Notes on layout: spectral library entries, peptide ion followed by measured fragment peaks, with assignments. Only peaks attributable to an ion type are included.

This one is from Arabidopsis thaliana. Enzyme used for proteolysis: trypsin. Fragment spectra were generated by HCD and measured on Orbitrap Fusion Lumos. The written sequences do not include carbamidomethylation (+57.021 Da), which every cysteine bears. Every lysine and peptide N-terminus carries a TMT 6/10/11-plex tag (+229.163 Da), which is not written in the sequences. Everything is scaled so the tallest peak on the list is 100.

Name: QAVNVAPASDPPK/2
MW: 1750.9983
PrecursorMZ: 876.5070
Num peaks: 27
230.171 25 whole tag
285.156 1 AVN internal
330.235 4 a1
358.230 14 b1
359.251 1 y1-NH3
371.157 3 PASD internal
376.277 49 y1
401.273 4 a2
429.267 20 b2
473.330 22 y2
500.341 3 a3
528.336 15 b3
552.372 6 y3-H2O
570.383 100 y3
614.383 2 a4
642.378 32 b4
713.452 9 a5
741.447 29 b5
784.486 1 a6
795.457 3 b6-NH3
812.484 30 b6
940.532 6 y7
980.579 1 b8
1011.566 3 y8
1067.609 1 b9
1165.606 4 b10-NH3
1182.633 25 b10
Posterior probability: 99%

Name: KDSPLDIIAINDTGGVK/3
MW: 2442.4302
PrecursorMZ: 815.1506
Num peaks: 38
185.128 1 IA internal
230.170 7 whole tag
351.731 13 b2^2+
376.276 17 y1
395.247 2 b3^2+
475.344 3 y2
500.313 4 b5^2+
532.366 5 y3
548.821 2 b6-H2O^2+
557.829 100 b6^2+
589.388 13 y4
614.372 55 b7^2+
661.908 1 b8-H2O^2+
670.914 33 b8^2+
684.438 1 b2-H2O
690.435 17 y5
702.455 4 b2
706.432 46 b9^2+
762.975 3 b10^2+
789.484 2 b3
805.462 13 y6
809.481 2 precursor-NH3^3+
819.992 1 b11^2+
820.487 2 b11^2+ isotope
901.489 2 y7-H2O
902.480 3 y7-NH3
919.505 16 y7
920.494 14 y16-NH3^2+
999.621 1 b5
1032.589 8 y8
1086.604 3 y9-NH3
1103.627 11 y9
1114.651 13 b6
1216.716 3 y10
1227.735 6 b7
1329.795 2 y11
1340.823 3 b8
1411.853 4 b9
Posterior probability: 99%

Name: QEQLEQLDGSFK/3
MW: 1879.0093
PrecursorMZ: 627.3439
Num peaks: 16
120.081 36 imm. F
230.170 65 whole tag
376.276 100 y1
487.272 13 b2
523.344 26 y2
587.337 6 a3
610.376 12 y3
615.330 51 b3
667.398 34 y4
728.414 33 b4
764.415 7 y5-H2O
782.425 34 y5
857.457 32 b5
877.506 7 y6-H2O
895.511 11 y6
985.517 24 b6
Posterior probability: 99%

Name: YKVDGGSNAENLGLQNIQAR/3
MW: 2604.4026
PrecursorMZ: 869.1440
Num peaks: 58
175.119 15 y1
200.139 4 NL-CO internal
228.134 4 NL internal
230.170 23 whole tag
246.156 8 y2
315.129 3 NAE internal
356.194 5 LQN internal
357.188 3 y3-NH3
374.215 10 y3
375.749 8 b2^2+
393.233 6 b1
425.284 4 b3^2+
482.797 100 b4^2+
487.299 5 y4
511.308 4 b5^2+
539.818 6 b6^2+
583.335 11 b7^2+
601.342 19 y5
631.352 5 b8-H2O^2+
640.356 57 b8^2+
675.875 36 b9^2+
729.400 26 y6
731.391 3 b10-H2O^2+
731.886 4 b10-NH3^2+
740.396 66 b10^2+
750.490 4 b2
788.412 6 b11-H2O^2+
788.907 12 b11-NH3^2+
797.418 87 b11^2+
842.484 15 y7
845.452 4 b12-NH3^2+
853.960 23 b12^2+
863.137 15 precursor-H2O^3+
863.469 48 precursor-NH3^3+
873.959 6 b13-NH3^2+
882.472 38 b13^2+
899.506 89 y8
939.013 7 b14^2+
964.586 13 b4
1003.041 5 b15^2+
1012.590 23 y9
1051.547 4 b16-NH3^2+
1060.063 7 b16^2+
1078.626 3 b6
1107.096 6 y19^2+
1109.604 4 y10-NH3
1116.607 3 b17^2+
1126.632 42 y10
1165.667 3 b7
1238.648 5 y11-NH3
1255.675 21 y11
1279.703 7 b8
1326.710 10 y12
1440.751 3 y13
1479.781 5 b10
1593.824 4 b11
1624.809 5 y16-NH3
1641.828 26 y16
Posterior probability: 99%

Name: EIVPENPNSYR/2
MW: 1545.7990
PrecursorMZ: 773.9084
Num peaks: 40
112.087 2 imm. R-NH3
136.076 2 imm. Y
158.092 4 y1-NH3
175.119 17 y1
184.108 3 NP-CO internal
212.103 4 NP internal
230.170 39 whole tag
251.103 2 SY internal
281.125 3 PNS-H2O internal
299.135 5 PNS internal
321.156 4 y2-NH3
331.218 16 a1
338.182 3 y2
341.146 8 PEN internal
359.213 62 b1
408.185 3 y3-NH3
425.215 5 y3
444.302 17 a2
462.199 3 PNSY internal
472.297 62 b2
522.232 4 y4-NH3
543.371 13 a3
571.366 82 b3
619.284 13 y5-NH3
636.310 13 y5
733.327 8 y6-NH3
750.353 30 y6
764.902 12 precursor-H2O^2+
769.466 6 a5
797.461 19 b5
879.398 5 y7
883.510 5 a6
911.504 29 b6
958.441 3 y8-H2O
959.423 12 y8-NH3
976.448 100 y8
1075.516 36 y9
1122.598 3 b8
1188.600 43 y10
1209.630 3 b9
Posterior probability: 99%